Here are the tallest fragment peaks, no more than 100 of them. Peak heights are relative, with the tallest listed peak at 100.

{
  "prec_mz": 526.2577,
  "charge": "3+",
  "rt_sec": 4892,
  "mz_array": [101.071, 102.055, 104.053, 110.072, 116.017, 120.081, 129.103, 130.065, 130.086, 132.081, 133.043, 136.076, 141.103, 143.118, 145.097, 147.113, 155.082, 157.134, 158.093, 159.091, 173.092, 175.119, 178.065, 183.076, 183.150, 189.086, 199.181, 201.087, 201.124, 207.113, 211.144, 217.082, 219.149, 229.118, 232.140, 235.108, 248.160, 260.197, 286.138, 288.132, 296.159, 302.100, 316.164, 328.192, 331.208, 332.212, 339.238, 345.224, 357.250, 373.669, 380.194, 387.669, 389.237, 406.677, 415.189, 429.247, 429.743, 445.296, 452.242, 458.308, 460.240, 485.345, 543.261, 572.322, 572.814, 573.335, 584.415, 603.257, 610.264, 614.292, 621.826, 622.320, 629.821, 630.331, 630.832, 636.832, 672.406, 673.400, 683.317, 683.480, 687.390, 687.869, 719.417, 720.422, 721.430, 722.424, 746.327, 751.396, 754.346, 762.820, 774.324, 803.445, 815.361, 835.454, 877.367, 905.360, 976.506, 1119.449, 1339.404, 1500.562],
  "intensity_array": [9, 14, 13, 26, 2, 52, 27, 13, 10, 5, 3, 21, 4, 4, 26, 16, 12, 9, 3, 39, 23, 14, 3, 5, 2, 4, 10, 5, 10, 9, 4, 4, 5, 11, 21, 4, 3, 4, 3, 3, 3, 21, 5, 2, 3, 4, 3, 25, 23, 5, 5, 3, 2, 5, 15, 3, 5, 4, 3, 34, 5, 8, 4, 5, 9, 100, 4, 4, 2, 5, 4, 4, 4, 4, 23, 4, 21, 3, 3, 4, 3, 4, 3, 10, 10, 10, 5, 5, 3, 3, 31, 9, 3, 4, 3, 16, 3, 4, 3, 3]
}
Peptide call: IEHYAC[Carbamidomethyl]MVDLLGR
Reliability: likely
Alternatives: LEHYAC[Carbamidomethyl]MVDLLGR (unlikely)
The sequence fits with Ile and with Leu.
Assigned peaks under the best match: 573.335 is y5, 458.308 is y4, 774.324 is b6, 110.072 is H immonium, 345.224 is y3, 232.140 is y2, 136.076 is Y immonium, 672.406 is y6, 905.360 is b7, 102.055 is E immonium, 175.119 is y1, 104.053 is M immonium, 803.445 is y7, 746.327 is a6, 614.292 is b5, 380.194 is b3, 1119.449 is b9, 543.261 is b4, 158.093 is y1-NH3, 133.043 is C(cam) immonium, 877.367 is a7, 387.669 is b6²⁺, 328.192 is y3-NH3
Apparently also in the isolation window: TAAYGHFGRDDADFTWEVVKPLK, charge 5, m/z 525.46; its peaks: 147.113 is y1, 173.092 is b2, 260.197 is y2, 357.250 is y3, 485.345 is y4, 584.415 is y5, 683.480 is y6

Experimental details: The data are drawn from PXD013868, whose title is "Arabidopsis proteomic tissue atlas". The material is from Arabidopsis thaliana. Sample conditions: strain: Columbia-0; genotype: wild type. The digesting enzyme was trypsin. Acquired on Q Exactive HF with HCD.